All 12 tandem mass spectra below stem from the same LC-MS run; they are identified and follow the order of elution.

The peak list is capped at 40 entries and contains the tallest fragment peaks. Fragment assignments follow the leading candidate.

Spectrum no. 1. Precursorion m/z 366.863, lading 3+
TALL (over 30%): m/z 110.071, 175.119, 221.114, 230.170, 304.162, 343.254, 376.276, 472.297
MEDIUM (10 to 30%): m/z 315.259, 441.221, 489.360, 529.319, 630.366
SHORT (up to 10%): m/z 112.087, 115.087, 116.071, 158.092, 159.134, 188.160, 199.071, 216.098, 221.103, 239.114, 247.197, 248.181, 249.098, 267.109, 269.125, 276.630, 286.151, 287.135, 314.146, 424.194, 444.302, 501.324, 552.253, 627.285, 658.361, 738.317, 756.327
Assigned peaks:
175.119	y1
304.162	y2
441.221	y3
221.114	y3 2+
627.285	y5
314.146	y5 2+
756.327	y6
343.254	b1
472.297	b2
529.319	b3
658.361	b4
158.092	y1-NH3
286.151	y2-H2O
287.135	y2-NH3
424.194	y3-NH3
552.253	y4-H2O
276.630	y4-H2O 2+
738.317	y6-H2O
315.259	a1
444.302	a2
501.324	a3
630.366	a4
239.114	int. EH-CO
249.098	int. EH-H2O
267.109	int. EH
110.071	imm H
112.087	imm R-NH3
230.170	tag ion
ID: (tmt)-LEGEHER
Confidence: almost certain

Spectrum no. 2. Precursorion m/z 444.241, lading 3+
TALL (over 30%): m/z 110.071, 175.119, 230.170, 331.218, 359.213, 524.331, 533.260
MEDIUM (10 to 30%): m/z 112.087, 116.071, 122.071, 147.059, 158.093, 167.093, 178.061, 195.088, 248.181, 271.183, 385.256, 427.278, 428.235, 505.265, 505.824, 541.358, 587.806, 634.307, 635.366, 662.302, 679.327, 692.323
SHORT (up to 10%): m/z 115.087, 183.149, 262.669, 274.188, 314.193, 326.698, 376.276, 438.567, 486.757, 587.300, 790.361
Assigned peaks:
175.119	y1
331.218	y2
541.358	y4
271.183	y4 2+
486.757	y7 2+
359.213	b1
533.260	b2
662.302	b3
790.361	b4
158.093	y1-NH3
314.193	y2-NH3
427.278	y3-NH3
524.331	y4-NH3
262.669	y4-NH3 2+
326.698	y5-NH3 2+
505.265	a2
634.307	a3
438.567	parent-NH3 3+
112.087	imm R-NH3
230.170	tag ion
ID: [+229.1629]-EC[+71.0371]EQPIRR
Confidence: highly likely

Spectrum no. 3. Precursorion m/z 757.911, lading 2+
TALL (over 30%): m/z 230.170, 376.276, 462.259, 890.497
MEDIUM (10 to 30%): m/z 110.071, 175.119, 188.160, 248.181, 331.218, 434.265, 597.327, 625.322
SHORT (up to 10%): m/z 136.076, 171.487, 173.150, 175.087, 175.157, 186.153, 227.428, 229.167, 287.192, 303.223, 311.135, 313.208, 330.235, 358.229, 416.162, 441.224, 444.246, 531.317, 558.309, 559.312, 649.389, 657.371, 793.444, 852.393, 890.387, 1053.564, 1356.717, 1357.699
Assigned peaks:
376.276	y1
649.389	y3
793.444	y5
890.497	y6
1053.564	y7
331.218	b1
462.259	b2
625.322	b3
444.246	b2-H2O
303.223	a1
434.265	a2
597.327	a3
416.162	int. PGSC[+71.0371]
136.076	imm Y
230.170	tag ion
ID: [+229.1629]-TMYPGSC[+71.0371]VK[+229.1629]
Confidence: highly likely

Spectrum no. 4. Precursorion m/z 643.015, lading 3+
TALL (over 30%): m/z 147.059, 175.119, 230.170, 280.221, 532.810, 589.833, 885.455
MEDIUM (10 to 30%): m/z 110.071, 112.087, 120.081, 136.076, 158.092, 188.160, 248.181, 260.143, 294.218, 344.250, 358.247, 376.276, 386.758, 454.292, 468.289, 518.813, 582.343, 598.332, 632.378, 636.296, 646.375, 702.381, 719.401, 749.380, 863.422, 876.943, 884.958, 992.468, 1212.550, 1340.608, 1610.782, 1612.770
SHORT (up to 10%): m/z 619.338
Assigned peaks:
175.119	y1
636.296	y4
749.380	y5
863.422	y6
992.468	y7
1212.550	y9
1340.608	y10
294.218	b1 2+
358.247	b2 2+
386.758	b3 2+
468.289	b4 2+
532.810	b5 2+
589.833	b6 2+
646.375	b7 2+
158.092	y1-NH3
112.087	imm R-NH3
136.076	imm Y
230.170	tag ion
ID: [+229.1629]-K[+229.1629]QGYENLC[+71.0371]C[+71.0371]LR
Confidence: highly likely

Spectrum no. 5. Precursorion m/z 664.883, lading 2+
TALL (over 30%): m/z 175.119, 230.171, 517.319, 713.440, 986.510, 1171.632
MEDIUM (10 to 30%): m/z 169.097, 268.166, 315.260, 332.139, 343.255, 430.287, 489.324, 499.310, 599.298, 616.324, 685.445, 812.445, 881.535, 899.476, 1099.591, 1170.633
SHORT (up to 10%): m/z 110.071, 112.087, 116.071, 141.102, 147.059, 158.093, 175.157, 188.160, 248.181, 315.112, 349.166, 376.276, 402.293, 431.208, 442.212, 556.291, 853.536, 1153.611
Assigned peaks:
175.119	y1
349.166	y2
616.324	y5
812.445	y7
899.476	y8
986.510	y9
343.255	b1
430.287	b2
517.319	b3
713.440	b5
881.535	b7
158.093	y1-NH3
332.139	y2-NH3
431.208	y3-NH3
599.298	y5-NH3
499.310	b3-H2O
315.260	a1
402.293	a2
489.324	a3
685.445	a5
853.536	a7
141.102	int. PA-CO
169.097	int. PA
268.166	int. VPA
442.212	int. PAVC[+71.0371]
112.087	imm R-NH3
230.171	tag ion
ID: [+229.1629]-LSSPVPAVC[+71.0371]R
Confidence: highly likely

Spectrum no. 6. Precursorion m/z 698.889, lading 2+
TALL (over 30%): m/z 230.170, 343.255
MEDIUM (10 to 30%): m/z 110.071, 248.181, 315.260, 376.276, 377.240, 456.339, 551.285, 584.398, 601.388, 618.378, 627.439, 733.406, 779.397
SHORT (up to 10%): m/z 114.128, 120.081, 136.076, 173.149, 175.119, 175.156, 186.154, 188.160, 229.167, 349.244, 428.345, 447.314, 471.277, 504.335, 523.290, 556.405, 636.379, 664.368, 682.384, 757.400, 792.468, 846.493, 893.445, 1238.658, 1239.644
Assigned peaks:
376.276	y1
447.314	y2
504.335	y3
618.378	y4
733.406	y5
846.493	y6
377.240	b1
551.285	b2
664.368	b3
779.397	b4
893.445	b5
349.244	a1
523.290	a2
636.379	a3
120.081	imm F
230.170	tag ion
ID: [+229.1629]-FC[+71.0371]LDNGAK[+229.1629]
Confidence: highly likely

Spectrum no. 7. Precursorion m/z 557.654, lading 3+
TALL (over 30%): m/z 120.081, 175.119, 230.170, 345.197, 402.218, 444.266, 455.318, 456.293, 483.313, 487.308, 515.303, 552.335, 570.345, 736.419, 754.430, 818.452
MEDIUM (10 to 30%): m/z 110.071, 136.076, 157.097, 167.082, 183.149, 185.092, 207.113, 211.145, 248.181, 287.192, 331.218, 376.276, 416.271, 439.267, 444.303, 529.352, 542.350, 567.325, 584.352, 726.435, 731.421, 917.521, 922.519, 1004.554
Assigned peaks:
175.119	y1
456.293	y4
584.352	y5
731.421	y6
818.452	y7
917.521	y8
1004.554	y9
287.192	b1
483.313	b3
570.345	b4
754.430	b6
439.267	y4-NH3
567.325	y5-NH3
552.335	b4-H2O
736.419	b6-H2O
922.519	b8-H2O
455.318	a3
542.350	a4
726.435	a6
157.097	int. SP-CO
167.082	int. SP-H2O
183.149	int. PL-CO
185.092	int. SP
211.145	int. PL
120.081	imm F
230.170	tag ion
ID: (tmt)-GPVSPSVSFQPLAR
Confidence: almost certain

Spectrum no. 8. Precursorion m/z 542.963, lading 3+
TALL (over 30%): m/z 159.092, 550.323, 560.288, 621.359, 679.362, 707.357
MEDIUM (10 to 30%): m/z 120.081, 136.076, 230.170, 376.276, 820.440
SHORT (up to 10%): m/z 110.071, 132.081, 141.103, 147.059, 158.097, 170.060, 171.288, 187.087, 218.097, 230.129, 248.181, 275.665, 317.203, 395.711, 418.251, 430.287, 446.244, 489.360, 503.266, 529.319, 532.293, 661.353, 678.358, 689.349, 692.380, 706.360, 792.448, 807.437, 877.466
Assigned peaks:
376.276	y1
550.323	y2
275.665	y2 2+
621.359	y3
807.437	y4
317.203	b1
446.244	b2
503.266	b3
560.288	b4
707.357	b5
820.440	b6
395.711	y4-NH3 2+
689.349	b5-H2O
418.251	a2
532.293	a4
679.362	a5
792.448	a6
120.081	imm F
159.092	imm W
230.170	tag ion
ID: [+229.1629]-SEGGFIWAC[+71.0371]K[+229.1629]
Confidence: highly likely

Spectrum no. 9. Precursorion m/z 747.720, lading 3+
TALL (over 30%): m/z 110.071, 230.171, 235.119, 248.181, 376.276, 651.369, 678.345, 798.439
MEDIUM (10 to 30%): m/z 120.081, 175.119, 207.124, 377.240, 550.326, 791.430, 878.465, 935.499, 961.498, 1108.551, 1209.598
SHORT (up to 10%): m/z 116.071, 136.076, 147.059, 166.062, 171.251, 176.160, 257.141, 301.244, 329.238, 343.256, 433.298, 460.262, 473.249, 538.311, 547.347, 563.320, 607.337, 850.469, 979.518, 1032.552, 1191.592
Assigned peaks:
376.276	y1
550.326	y2
651.369	y3
798.439	y4
935.499	y5
1032.552	y6
377.240	b1
563.320	b2
678.345	b3
791.430	b4
878.465	b5
979.518	b6
1108.551	b7
1209.598	b8
961.498	b6-H2O
1191.592	b8-H2O
850.469	a5
207.124	int. PH-CO
235.119	int. PH
110.071	imm H
120.081	imm F
230.171	tag ion
ID: [+229.1629]-FWDLSTETPHFTC[+71.0371]K[+229.1629]
Confidence: highly likely

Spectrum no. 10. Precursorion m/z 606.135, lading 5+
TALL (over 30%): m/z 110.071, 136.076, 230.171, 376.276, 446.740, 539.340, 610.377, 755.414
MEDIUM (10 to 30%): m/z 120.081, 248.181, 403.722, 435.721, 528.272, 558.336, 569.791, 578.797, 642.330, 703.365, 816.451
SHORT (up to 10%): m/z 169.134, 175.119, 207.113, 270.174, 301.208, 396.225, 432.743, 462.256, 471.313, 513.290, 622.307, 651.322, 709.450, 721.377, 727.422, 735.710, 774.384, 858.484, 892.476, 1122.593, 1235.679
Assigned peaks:
376.276	y1
539.340	y2
270.174	y2 2+
610.377	y3
709.450	y4
301.208	b1
513.290	b3
642.330	b4
755.414	b5
892.476	b6
446.740	b6 2+
528.272	b7 2+
578.797	b8 2+
774.384	b11 2+
735.710	b17 3+
569.791	b8-H2O 2+
651.322	b9-H2O 2+
727.422	a5
110.071	imm H
120.081	imm F
136.076	imm Y
230.171	tag ion
ID: (tmt)-APDELHYTYLDTFGRPVIVAYK(tmt)
Confidence: almost certain

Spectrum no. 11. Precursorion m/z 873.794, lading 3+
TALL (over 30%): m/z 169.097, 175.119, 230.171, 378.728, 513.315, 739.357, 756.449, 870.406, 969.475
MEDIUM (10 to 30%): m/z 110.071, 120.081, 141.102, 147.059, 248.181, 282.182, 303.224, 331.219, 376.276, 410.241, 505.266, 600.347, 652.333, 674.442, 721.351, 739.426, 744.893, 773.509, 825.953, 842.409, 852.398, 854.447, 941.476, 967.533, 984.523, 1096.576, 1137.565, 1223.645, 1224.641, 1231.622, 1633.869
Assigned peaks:
175.119	y1
513.315	y4
756.449	y6
378.728	y6 2+
825.953	y14 2+
984.523	y17 2+
331.219	b1
505.266	b2
652.333	b3
870.406	b5
969.475	b6
1137.565	b8
739.426	y6-NH3
854.447	y7-NH3
967.533	y8-NH3
1096.576	y9-NH3
1223.645	y10-H2O
1224.641	y10-NH3
1633.869	y14-NH3
721.351	b4-H2O
852.398	b5-H2O
303.224	a1
842.409	a5
941.476	a6
141.102	int. PA-CO
169.097	int. PA
282.182	int. PAL
410.241	int. PALQ
120.081	imm F
230.171	tag ion
ID: [+229.1629]-TC[+71.0371]FSMVPALQQELDSRPQLR
Confidence: highly likely

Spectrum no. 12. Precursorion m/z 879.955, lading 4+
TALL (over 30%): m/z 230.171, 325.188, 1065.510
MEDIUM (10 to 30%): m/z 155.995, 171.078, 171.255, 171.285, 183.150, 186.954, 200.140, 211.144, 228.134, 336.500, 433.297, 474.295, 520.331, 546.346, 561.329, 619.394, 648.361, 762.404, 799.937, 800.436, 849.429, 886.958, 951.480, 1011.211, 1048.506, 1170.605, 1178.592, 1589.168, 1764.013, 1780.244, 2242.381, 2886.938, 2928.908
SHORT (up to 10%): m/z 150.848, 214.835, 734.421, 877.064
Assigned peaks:
433.297	y2
520.331	y3
619.394	y4
734.421	y5
546.346	y6 2+
799.937	y10 2+
886.958	y11 2+
951.480	y12 2+
474.295	b2
561.329	b3
648.361	b4
762.404	b5
849.429	b6
1065.510	b8
1178.592	b9
183.150	int. LP-CO
200.140	int. LN-CO
211.144	int. LP
228.134	int. LN
325.188	int. PLN
230.171	tag ion
800.436	y10 2+ 13C
ID: [+229.1629]-LMSSNSTDLPLNIEC[+71.0371]FMNDK[+229.1629]DVSGK[+229.1629]
Confidence: highly likely

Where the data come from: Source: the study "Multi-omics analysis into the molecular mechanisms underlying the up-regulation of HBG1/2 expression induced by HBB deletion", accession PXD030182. The sample was sourced from Homo sapiens. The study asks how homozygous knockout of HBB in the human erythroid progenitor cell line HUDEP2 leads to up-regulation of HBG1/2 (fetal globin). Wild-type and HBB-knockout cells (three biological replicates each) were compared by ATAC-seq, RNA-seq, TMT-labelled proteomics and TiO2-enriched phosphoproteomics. Experimental condition: strain: HUDEP2; material: cells; mixed conditions: wild type and HBB knockout. Cleaved with trypsin. Setup: LTQ Orbitrap, HCD.